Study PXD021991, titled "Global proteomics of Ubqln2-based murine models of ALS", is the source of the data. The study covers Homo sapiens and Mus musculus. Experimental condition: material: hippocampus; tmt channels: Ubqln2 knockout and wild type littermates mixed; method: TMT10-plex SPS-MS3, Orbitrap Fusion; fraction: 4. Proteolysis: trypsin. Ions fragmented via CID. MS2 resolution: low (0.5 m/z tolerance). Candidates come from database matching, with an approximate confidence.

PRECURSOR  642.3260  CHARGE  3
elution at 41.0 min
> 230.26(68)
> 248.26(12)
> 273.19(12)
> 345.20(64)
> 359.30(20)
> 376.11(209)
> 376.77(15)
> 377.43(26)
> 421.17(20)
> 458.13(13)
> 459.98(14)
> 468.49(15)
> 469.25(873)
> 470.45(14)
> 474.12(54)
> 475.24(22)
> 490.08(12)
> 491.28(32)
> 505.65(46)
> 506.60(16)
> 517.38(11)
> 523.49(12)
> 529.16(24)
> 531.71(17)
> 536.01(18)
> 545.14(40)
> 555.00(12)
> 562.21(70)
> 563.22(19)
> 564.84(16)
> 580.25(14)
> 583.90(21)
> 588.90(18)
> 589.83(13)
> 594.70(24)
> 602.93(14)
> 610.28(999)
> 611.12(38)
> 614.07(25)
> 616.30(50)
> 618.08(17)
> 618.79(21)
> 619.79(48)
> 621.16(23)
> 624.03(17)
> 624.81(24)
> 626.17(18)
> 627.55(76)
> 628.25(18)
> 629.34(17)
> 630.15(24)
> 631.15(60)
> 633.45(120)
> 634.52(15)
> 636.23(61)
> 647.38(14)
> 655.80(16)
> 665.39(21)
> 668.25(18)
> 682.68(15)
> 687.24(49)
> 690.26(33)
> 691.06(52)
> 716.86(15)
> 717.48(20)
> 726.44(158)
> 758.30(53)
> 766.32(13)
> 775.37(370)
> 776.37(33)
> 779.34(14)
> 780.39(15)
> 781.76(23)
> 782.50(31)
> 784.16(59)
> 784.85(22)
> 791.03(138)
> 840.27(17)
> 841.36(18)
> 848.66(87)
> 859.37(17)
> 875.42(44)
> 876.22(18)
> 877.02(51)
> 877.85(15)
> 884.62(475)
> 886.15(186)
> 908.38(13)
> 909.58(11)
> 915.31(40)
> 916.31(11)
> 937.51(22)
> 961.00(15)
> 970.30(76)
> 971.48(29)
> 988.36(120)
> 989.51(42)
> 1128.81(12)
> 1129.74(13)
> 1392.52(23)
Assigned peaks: none made
Candidate sequences: no reliable match